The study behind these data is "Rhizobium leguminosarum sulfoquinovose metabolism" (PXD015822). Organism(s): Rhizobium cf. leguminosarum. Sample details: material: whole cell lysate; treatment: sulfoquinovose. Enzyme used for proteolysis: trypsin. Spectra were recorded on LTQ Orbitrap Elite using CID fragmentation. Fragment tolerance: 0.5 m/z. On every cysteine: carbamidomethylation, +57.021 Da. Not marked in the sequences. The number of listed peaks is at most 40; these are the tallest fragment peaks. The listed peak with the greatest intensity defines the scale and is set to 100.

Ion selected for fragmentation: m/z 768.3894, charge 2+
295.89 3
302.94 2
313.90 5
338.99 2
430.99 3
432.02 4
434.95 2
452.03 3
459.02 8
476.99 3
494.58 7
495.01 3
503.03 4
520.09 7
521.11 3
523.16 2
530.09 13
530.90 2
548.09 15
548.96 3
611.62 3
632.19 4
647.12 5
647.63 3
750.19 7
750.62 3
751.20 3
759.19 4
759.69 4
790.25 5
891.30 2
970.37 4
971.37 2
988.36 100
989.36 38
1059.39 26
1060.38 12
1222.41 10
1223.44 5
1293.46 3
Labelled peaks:
- y(3) +AGR, 302.94
- y(4) +E, 432.02
- y(6) +SL, 632.19
- y(8) +GT, 790.25
- y(9) +T, 891.30
- y(10) +P, 988.36
- y(10)^2, 494.58
- y(11) +A, 1059.39
- y(12) +Y, 1222.41
- y(12)^2, 611.62
- y(13) +A, 1293.46
- y(13)^2, 647.12
- b(3) +ELA, 313.90
- b(4) +Y, 476.99
- b(5) +A, 548.09
- y(10)-H2O, 970.37
- b(3)-H2O, 295.89
- b(4)-H2O, 459.02
- b(5)-H2O, 530.09
- a(5), 520.09
- precursor-H2O^2, 759.19
- b(5)-H2O 13C, 530.90
- b(5) 13C, 548.96
- y(10) 13C, 989.36
- y(11) 13C, 1060.38
- y(12) 13C, 1223.44
Peptide: ELAYAPTGTSLEAGR - high
Modified residues: none; Precursor mass error: +1.0 ppm; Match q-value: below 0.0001; Residues the ladder does not order: E1-L2, G8-T9, S10-L11, A13-R15